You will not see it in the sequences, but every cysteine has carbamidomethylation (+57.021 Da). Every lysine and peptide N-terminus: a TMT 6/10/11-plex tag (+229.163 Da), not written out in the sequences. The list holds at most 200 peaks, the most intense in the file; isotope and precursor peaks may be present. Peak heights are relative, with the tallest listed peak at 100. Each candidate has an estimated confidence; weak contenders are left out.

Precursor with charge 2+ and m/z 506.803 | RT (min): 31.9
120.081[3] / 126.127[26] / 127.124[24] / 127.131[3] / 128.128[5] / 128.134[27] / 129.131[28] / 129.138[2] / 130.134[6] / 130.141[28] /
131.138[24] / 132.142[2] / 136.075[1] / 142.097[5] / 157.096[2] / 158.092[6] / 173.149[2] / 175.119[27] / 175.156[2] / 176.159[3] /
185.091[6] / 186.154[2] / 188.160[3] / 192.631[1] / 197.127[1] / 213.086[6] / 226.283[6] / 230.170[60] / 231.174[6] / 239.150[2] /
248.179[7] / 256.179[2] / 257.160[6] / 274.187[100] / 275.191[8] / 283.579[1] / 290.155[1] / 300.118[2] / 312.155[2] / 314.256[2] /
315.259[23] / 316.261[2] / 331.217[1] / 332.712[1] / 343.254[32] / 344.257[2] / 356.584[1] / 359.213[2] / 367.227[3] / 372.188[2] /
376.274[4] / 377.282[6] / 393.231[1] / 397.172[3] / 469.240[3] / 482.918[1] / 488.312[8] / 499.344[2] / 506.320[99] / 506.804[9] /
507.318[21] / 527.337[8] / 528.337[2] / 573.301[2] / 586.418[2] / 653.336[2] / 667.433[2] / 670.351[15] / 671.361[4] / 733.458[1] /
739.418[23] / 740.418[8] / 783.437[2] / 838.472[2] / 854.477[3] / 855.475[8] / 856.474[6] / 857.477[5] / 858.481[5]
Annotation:
- 175.119: y1
- 274.187: y2
- 573.301: y5
- 670.351: y6
- 343.254: b1
- 527.337: b3
- 739.418: b5
- 158.092: y1-NH3
- 256.179: y2-H2O
- 257.160: y2-NH3
- 372.188: y3-NH3
- 469.240: y4-NH3
- 315.259: a1
- 499.344: a3
- 506.804: p++
- 157.096: PS-CO internal
- 185.091: PS internal
- 213.086: PD internal
- 300.118: SPD internal
- 312.155: PDV internal
- 397.172: PSPD internal
- 230.170: intact tag
- 126.127: tag reporter
- 127.124: tag reporter
- 127.131: tag reporter
- 128.128: tag reporter
- 128.134: tag reporter
- 129.131: tag reporter
- 129.138: tag reporter
- 130.134: tag reporter
- 130.141: tag reporter
- 131.138: tag reporter
- 132.142: tag reporter iso1
- 231.174: intact tag iso1
- 275.191: y2 iso1
- 316.261: a1 iso1
- 344.257: b1 iso1
- 528.337: b3 iso1
- 740.418: b5 iso1
Peptide matches:
1. LPSPDVR (confidence 95%)
Modifications: only the fixed ones
Molecular formula: C42[13C]4H78N11[15N]O13
Bond coverage: 5 of 6
Protein: Uncharacterized protein C1orf198 (C1orf198, Q9H425)
Position in protein: 287-293
Taxon: Homo sapiens
Measured neutral mass: 1011.591 Da
Order taken from the database: P4-D5

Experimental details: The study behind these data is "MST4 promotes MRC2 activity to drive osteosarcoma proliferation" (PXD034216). Source species: Homo sapiens. Proteolysis was carried out with trypsin. The peptide ions were fragmented by HCD; the mass spectrometer was Orbitrap Fusion.